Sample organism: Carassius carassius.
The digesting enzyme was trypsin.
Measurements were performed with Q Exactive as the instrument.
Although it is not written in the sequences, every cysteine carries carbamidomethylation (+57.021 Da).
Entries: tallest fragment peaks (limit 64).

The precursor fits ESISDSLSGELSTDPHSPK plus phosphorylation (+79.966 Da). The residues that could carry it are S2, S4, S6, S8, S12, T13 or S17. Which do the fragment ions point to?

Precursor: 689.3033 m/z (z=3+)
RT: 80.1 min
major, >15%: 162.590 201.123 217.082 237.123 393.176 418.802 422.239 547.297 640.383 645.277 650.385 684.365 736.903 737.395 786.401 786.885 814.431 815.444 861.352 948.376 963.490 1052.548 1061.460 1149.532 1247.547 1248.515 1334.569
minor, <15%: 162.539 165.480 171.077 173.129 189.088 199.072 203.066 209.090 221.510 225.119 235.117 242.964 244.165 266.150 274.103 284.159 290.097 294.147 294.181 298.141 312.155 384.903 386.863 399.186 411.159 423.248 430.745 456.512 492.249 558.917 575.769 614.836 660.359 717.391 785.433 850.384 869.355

S17 bears the modification, and the peptide is ESISDSLSGELSTDPHS(ph)PK. The fragment evidence, y3 at 411.159 and y5 at 645.277, agrees with S17 but not with T13. There is a fit between y3 at 411.159, y5 at 645.277 and y7 at 861.352 and S17, and none between y3 at 411.159, y5 at 645.277 and y7 at 861.352 and S12. The modification must be on S17, not on S8, to fit y5 at 645.277, y8 at 948.376 and y9 at 1061.460.

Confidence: 99%
Assignments:
189.088  a2
199.072  b2-H2O
217.082  b2
244.165  y2
274.103  int(SGE)
290.097  int(SDS)
312.155  b3-H2O
399.186  b4-H2O
411.159  y3
547.297  y5-H3PO4
645.277  y5
861.352  y7
948.376  y8
963.490  y9-H3PO4
1061.460  y9
1149.532  y11-H3PO4
1247.547  y11
1334.569  y12